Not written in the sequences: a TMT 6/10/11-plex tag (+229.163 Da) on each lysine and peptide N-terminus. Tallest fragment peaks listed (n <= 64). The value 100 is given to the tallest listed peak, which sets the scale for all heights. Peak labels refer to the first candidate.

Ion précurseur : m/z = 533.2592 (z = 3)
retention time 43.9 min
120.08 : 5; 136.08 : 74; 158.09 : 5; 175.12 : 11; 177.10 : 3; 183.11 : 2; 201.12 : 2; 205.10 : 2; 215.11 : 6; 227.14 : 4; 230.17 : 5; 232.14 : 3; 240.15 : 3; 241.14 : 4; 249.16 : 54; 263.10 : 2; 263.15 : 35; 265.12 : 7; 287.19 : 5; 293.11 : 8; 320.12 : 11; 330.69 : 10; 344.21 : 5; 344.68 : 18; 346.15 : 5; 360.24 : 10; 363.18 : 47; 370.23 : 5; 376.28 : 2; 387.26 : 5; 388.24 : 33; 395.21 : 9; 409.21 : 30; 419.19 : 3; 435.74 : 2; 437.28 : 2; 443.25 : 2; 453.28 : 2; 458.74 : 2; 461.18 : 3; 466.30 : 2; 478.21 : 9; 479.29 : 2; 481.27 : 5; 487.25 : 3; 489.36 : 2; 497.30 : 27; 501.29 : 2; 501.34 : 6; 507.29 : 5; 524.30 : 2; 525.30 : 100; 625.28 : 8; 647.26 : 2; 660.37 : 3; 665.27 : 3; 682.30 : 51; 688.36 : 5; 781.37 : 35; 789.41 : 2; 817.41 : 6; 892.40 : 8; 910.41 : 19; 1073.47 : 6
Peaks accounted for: 175.12 is y_1, 232.14 is y_2, 363.18 is y_3, 478.21 is y_4, 625.28 is y_5, 682.30 is y_6, 781.37 is y_7, 910.41 is y_8, 1073.47 is y_9, 287.19 is b_1, 388.24 is b_2, 525.30 is b_3, 263.15 is b_3^2, 688.36 is b_4, 344.68 is b_4^2, 817.41 is b_5, 409.21 is b_5^2, 458.74 is b_6^2, 487.25 is b_7^2, 158.09 is y_1-NH3, 215.11 is y_2-NH3, 346.15 is y_3-NH3, 461.18 is y_4-NH3, 665.27 is y_6-NH3, 892.40 is y_8-H2O, 370.23 is b_2-H2O, 507.29 is b_3-H2O, 360.24 is a_2, 497.30 is a_3, 660.37 is a_4, 789.41 is a_5, 177.10 is int GF-CO, 205.10 is int GF, 263.10 is int FD, 265.12 is int YE-CO, 293.11 is int YE, 320.12 is int GFD, 419.19 is int VGFD, 120.08 is immonium F, 136.08 is immonium Y, 230.17 is intact tag
Peptide: GTHYEVGFDMGR 0.99
Mods: only the fixed ones; Cleavages seen: 11 of 11; Measured neutral mass: 1596.756 Da; Stretches of unproven order: none

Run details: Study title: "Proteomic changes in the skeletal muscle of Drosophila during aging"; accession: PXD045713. Organism: Drosophila melanogaster. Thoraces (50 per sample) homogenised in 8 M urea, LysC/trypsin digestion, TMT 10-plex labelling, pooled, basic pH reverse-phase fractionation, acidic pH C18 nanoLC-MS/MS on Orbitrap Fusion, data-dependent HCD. Conditions of this sample: run type: fraction series; strain: w1118; material: thorax (skeletal muscle), male; mixed conditions: age 1 week and 8 weeks; fraction: 12. Protease: trypsin. Measured on Orbitrap Fusion (HCD).